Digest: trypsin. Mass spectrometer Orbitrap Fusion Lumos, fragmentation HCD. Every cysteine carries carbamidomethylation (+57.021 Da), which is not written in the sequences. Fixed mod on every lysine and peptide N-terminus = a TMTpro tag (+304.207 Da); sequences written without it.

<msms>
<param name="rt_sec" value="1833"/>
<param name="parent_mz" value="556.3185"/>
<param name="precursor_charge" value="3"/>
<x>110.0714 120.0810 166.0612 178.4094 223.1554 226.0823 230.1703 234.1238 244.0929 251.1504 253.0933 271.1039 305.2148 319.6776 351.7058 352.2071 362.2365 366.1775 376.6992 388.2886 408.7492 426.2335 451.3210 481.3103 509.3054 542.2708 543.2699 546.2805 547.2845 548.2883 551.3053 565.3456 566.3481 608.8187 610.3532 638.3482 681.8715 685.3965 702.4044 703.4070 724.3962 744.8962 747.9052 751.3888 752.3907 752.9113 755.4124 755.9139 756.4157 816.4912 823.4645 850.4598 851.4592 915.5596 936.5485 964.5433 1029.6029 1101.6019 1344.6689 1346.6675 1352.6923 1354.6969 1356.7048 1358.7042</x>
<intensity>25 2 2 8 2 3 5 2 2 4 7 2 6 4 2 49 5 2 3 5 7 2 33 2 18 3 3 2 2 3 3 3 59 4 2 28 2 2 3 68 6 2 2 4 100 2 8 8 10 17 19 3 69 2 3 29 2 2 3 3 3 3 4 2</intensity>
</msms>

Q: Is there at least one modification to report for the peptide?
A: Nope.

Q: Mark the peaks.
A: 451.3210 y1; 566.3481 y2; 703.4070 y3; 352.2071 y3^2+; 816.4912 y4; 408.7492 y4^2+; 915.5596 y5; 1029.6029 y6; 362.2365 b1; 509.3054 b2; 638.3482 b3; 752.3907 b4; 851.4592 b5; 964.5433 b6; 1101.6019 b7; 551.3053 b7^2+; 608.8187 b8^2+; 685.3965 y3-18; 481.3103 a2; 610.3532 a3; 724.3962 a4; 823.4645 a5; 936.5485 a6; 223.1554 IH-28 internal; 226.0823 EN-18 internal; 244.0929 EN internal; 251.1504 IH internal; 253.0933 HD internal; 366.1775 IHD internal; 110.0714 imm(H); 120.0810 imm(F); 305.2148 tag ion

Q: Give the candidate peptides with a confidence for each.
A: GFENVIHDK (confident)

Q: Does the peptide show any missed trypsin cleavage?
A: None.

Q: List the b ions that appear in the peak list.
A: b1, b2, b3, b4, b5, b6, b7 and b8.

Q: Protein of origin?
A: Nuclear autoantigen Sp-100 (SP100, P23497), residues 143 to 151.